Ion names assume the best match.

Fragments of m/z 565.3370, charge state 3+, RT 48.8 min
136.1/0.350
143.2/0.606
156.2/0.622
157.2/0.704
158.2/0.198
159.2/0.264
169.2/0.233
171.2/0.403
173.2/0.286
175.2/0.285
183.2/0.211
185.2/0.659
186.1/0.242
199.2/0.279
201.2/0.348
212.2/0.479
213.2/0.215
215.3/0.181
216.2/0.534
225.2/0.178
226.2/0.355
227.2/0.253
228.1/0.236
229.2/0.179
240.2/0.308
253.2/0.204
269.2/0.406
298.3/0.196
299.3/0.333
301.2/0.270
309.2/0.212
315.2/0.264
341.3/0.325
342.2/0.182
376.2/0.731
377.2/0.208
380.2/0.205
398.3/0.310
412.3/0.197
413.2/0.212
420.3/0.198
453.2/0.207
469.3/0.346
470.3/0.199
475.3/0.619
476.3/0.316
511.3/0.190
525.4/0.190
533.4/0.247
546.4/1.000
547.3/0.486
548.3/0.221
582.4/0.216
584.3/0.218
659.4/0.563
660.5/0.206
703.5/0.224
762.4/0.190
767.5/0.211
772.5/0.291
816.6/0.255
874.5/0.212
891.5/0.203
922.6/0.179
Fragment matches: 546.4 y6, 376.2 y4, 157.2 a2 or y1-H2O, 185.2 b2, 475.3 y5, 659.4 y7, 547.3 y6 M+1, 772.5 y8, 175.2 y1, 301.2 y3-H2O, 377.2 y4 M+1, 660.5 y7 M+1, 412.3 b4, 298.3 b3, 525.4 b5, 922.6 b9
Interpretation: AIINLPQTAILAVGSGR 99%
Monoisotopic mass: 1692.9887 Da | Error: +0.3 ppm | Matched intensity: 34% | Bonds covered: 10 of 16 | Protein match: Dihydrolipoamide acetyltransferase component of pyruvate dehydrogenase complex (551631, A0A7M7R8J0) | Organism: Apis mellifera | Order taken from the database: A1-I2, P6-A9, G14-G16

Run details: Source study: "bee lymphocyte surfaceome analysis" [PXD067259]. The sample is from Apis mellifera. Experimental condition: material: hemocytes; extract: cell-surface tryptic shaving peptides. For digestion, trypsin was used. Data were collected with HCD fragmentation on Orbitrap Exploris 240. Fragments were measured at unit resolution, so match them within 0.5 m/z.